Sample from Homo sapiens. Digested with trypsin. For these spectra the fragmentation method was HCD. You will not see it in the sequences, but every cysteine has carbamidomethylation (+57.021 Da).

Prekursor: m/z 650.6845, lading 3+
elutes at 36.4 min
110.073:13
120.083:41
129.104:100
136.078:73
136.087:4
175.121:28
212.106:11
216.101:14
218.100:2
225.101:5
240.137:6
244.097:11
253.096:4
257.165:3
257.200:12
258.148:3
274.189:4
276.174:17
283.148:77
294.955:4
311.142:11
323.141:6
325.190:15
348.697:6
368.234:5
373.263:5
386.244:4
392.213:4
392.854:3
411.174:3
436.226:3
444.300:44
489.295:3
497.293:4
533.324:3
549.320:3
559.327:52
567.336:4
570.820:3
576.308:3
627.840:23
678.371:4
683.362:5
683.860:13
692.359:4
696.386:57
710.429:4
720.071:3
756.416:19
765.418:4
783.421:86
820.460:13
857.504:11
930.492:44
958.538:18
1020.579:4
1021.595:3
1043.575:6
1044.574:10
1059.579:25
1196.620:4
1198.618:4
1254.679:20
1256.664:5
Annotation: 175.121: y1 +R | 274.189: y2 +V | 373.263: y3 +V | 444.300: y4 +A | 559.327: y5 +D | 696.386: y6 +H | 348.697: y6(2+) | 783.421: y7 +S | 392.213: y7(2+) | 930.492: y8 +F | 1043.575: y9 +L | 1254.679: y11 +PN | 692.359: y12(2+) +E | 756.416: y13(2+) +K | 820.460: y14(2+) +K | 311.142: b2 +YF | 567.336: b4 +KK | 1020.579: b8 | 627.840: b10(2+) +FS | 257.165: y2-NH3 | 765.418: y7-H2O | 683.362: y12-H2O(2+) | 683.860: y12-NH3(2+) | 549.320: b4-H2O | 678.371: b5-H2O | 283.148: a2 | 212.106: PN internal | 225.101: SH internal | 240.137: KE-H2O internal | 253.096: HD internal | 257.200: KK internal | 258.148: KE internal | 276.174: FK internal | 325.190: PNL internal | 368.234: KKE-H2O internal | 386.244: KKE internal | 110.073: imm H | 120.083: imm F | 136.078: imm Y
Peptide matches: {"YFKKEPNLFSHDAVVR": "high, 99%"}
PTMs: none
Elemental formula: C91H136N24O24
Theoretical neutral mass: 1949.0159 Da
Mass error: +8.1 ppm
Backbone bonds with an ion: 13 of 15
From protein: Proto-oncogene c-Rel (REL, Q04864)
Protein positions: 359-374
Neutral mass: 1949.032 Da